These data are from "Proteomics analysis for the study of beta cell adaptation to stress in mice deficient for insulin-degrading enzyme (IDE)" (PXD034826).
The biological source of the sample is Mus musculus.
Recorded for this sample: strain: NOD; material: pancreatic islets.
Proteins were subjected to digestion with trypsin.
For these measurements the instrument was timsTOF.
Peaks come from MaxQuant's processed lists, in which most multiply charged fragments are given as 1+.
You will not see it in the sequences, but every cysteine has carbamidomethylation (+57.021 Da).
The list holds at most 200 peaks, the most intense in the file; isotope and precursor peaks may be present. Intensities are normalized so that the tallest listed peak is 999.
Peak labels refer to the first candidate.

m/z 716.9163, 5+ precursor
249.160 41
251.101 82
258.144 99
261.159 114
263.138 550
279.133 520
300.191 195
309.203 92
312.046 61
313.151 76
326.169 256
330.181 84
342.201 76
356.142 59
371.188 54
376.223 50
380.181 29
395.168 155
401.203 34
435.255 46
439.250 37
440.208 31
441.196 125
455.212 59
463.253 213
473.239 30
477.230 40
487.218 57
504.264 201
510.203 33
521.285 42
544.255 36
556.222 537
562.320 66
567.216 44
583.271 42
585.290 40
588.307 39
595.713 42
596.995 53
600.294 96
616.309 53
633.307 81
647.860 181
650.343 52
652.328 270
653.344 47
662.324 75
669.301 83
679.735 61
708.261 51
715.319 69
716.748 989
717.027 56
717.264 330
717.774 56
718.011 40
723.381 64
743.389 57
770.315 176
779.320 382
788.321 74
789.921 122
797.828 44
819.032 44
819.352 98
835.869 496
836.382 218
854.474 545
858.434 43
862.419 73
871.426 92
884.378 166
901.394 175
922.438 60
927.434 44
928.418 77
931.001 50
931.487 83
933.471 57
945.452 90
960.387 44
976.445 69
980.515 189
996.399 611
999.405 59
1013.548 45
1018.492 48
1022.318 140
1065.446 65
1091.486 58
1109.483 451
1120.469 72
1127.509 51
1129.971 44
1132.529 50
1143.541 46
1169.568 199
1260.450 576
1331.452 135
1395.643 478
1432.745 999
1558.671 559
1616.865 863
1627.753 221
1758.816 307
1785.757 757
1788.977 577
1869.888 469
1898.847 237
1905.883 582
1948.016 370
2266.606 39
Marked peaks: y15 at 1785.757 | b9-18 at 996.399 | PVEDD internal at 556.222 | y14^2 at 835.869 | b10-18 at 1109.483 | y13^2 at 779.320 | PVE internal at 326.169 | y16 at 1898.847 | y4 at 504.264 | y13-18^2 at 770.315 | y15-18^2 at 884.378 | b3-18 at 395.168 | PVED internal at 441.196 | y5 at 633.307 | IDL internal at 342.201 | b12^2 at 662.324 | y19-18^2 at 1120.469 | y8 at 976.445 | b10 at 1127.509 | b5-18 at 567.216 | b4-18 at 510.203
What it could be:
- EPWDGKDGELPVEDDIDLSDVELDDLEKDEL plus a calcium ion in place of two protons (+37.947 Da), site not determined [40%]
- none of these [60%]